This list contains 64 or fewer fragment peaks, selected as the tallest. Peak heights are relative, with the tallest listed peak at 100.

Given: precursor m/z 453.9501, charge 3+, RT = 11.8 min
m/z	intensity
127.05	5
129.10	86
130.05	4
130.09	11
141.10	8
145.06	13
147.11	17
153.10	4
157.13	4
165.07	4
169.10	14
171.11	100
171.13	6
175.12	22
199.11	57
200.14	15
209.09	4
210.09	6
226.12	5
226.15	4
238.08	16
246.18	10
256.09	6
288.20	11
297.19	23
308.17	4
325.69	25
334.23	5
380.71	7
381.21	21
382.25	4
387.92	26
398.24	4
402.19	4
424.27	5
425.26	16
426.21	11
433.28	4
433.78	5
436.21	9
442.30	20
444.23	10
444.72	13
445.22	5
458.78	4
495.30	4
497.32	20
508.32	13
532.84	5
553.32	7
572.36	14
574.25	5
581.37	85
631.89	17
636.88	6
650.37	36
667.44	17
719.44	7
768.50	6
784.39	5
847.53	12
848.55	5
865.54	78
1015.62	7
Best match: PTPAKPTPKPVVK
P(correct): 99%
Modifications: none; Calculated mass: 1358.8286 Da; Mass error: -0.1 ppm; Matched intensity: 66%; Backbone bonds with an ion: 10 of 12; Protein's organism: Caenorhabditis elegans; Precursor neutral mass: 1358.828 Da
Assignments:
127.05	5	?
129.10	86	y1-18
130.05	4	?
130.09	11	y1-17
141.10	8	internal PA-28
145.06	13	?
147.11	17	y1
153.10	4	?
157.13	4	?
165.07	4	?
169.10	14	internal PA
171.11	100	a2
171.13	6	?
175.12	22	?
199.11	57	b2
200.14	15	internal AK
209.09	4	?
210.09	6	?
226.12	5	?
226.15	4	internal KP
238.08	16	?
246.18	10	y2
256.09	6	?
288.20	11	?
297.19	23	internal PAK
308.17	4	?
325.69	25	?
334.23	5	y6(2+)
380.71	7	?
381.21	21	?
382.25	4	?
387.92	26	y11(3+)
398.24	4	internal TPAK
402.19	4	?
424.27	5	y8-18(2+)
425.26	16	?
426.21	11	?
433.28	4	y8(2+)
433.78	5	?
436.21	9	?
442.30	20	y4
444.23	10	?
444.72	13	?
445.22	5	?
458.78	4	?
495.30	4	?
497.32	20	y9(2+)
508.32	13	?
532.84	5	y10(2+)
553.32	7	?
572.36	14	y11-18(2+)
574.25	5	?
581.37	85	y11(2+)
631.89	17	y12(2+)
636.88	6	?
650.37	36	?
667.44	17	y6
719.44	7	?
768.50	6	y7
784.39	5	?
847.53	12	y8-18
848.55	5	?
865.54	78	y8
1015.62	7	?

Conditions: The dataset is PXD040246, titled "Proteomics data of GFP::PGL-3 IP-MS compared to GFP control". Source species: Caenorhabditis elegans. Recorded for this sample: material: embryos; treatment: heat stress (26 °C); extract: GFP-Trap immunoprecipitation. Enzymatic digestion was performed using trypsin. Instrument: Orbitrap Exploris 480; fragmentation: HCD.